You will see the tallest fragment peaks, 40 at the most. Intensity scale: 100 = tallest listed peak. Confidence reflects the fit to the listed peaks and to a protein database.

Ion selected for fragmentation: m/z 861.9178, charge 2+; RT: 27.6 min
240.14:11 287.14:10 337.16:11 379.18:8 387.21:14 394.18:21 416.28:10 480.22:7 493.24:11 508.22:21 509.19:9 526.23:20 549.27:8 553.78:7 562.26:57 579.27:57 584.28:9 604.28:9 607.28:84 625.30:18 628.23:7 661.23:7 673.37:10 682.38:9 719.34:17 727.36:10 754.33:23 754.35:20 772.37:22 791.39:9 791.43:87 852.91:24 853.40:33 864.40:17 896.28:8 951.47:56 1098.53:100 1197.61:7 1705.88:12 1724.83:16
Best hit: DGLGNS[Dehydrated]VFC[Carbamidomethyl]PDYLVGK
Certainty: 30%
Alternative assignments: D[Dehydrated]GLGNSVFC[Carbamidomethyl]PDYLVGK (10%); other (60%)
Measured neutral mass: 1721.821 Da
What each peak is (top candidate): y4 = 416.28; b6-H2O = 508.22; b6-NH3 = 509.19; b6 = 526.23; b7-H2O = 607.28; b7 = 625.30; y13++ = 719.34; b8-H2O = 754.35; b8 = 772.37; y7 = 791.43; p-H2O++ = 852.91; p-NH3++ = 853.40; y8 = 951.47; y9 = 1098.53; y10 = 1197.61

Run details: Proteolysis: trypsin. MS instrument: timsTOF Pro.